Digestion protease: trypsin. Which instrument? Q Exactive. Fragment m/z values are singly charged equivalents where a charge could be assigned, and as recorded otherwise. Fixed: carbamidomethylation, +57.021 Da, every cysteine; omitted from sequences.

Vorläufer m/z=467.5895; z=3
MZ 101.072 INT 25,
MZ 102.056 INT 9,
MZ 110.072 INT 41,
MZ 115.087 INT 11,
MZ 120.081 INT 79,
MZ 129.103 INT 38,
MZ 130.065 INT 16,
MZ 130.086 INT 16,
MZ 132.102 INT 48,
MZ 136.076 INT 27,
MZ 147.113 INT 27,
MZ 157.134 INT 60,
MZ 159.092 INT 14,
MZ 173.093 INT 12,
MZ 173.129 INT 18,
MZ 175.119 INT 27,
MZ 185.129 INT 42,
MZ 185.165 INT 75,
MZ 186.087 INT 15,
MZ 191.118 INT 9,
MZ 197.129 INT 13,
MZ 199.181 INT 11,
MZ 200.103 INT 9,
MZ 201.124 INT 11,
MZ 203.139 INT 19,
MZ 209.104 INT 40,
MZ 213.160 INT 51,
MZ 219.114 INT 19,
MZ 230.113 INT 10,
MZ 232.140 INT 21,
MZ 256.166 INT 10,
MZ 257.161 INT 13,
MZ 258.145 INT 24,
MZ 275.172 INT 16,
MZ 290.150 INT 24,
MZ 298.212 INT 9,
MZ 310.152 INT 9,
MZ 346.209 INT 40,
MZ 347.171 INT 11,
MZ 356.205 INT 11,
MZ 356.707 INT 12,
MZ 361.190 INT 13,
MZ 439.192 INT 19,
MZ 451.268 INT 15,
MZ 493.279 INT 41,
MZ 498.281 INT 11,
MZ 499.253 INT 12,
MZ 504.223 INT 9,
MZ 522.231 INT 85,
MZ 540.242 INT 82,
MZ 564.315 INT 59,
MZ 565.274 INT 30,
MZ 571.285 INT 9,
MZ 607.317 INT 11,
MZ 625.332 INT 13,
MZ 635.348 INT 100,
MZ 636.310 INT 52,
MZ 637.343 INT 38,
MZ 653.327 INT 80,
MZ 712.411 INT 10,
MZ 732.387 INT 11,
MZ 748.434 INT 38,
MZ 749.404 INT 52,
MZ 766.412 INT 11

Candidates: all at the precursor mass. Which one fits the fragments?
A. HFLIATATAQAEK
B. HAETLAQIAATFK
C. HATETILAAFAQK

(C)
b and y ions matched to peaks: 1 for A, 3 for B and 13 for C.

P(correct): 0.99
What each peak is: immonium Q at 101.072, immonium E at 102.056, immonium H at 110.072, immonium F at 120.081, y1-H2O at 129.103, y1-NH3 at 130.086, y1 at 147.113, int LA-CO at 157.134, int AT at 173.093, int LA at 185.129, int AF-CO at 191.118, int AQ at 200.103, b2 at 209.104, int AF at 219.114, int LAA at 256.166, y2-H2O at 257.161, y2-NH3 at 258.145, y2 at 275.172, int AAF at 290.150, int ILA at 298.212, b3 at 310.152, y3 at 346.209, int FAQ at 347.171, int AAFA at 361.190, b4 at 439.192, y4 at 493.279, b5-H2O at 522.231, b5 at 540.242, y5 at 564.315, a6 at 625.332, y6 at 635.348, b6 at 653.327, y7 at 748.434, b7 at 766.412